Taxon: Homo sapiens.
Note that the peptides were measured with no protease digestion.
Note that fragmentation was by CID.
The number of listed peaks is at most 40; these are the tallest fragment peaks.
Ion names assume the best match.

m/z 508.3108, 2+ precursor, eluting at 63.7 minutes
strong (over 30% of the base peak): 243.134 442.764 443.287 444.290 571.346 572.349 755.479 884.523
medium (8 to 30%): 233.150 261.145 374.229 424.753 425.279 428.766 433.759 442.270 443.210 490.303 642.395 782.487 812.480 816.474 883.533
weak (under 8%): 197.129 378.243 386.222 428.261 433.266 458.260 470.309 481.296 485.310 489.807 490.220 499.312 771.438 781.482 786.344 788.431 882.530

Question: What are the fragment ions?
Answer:
261.15: y2 +EL
374.23: y3 +I
428.26: b4
642.40: b6 +TL
755.48: b7 +I
378.24: b7 2+
884.52: b8 +E
442.76: b8 2+
243.13: y2-H2O
433.76: b8-H2O 2+
499.31: precursor-H2O 2+

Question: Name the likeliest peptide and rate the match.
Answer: GRLTTLIEL - almost certain, 99%
Probable co-eluting peptide: KLSEIPLTL (2+, m/z 507.32): y2 233.15, y4 443.29, b4 458.26, b5 571.35, b7 781.48, b8 882.53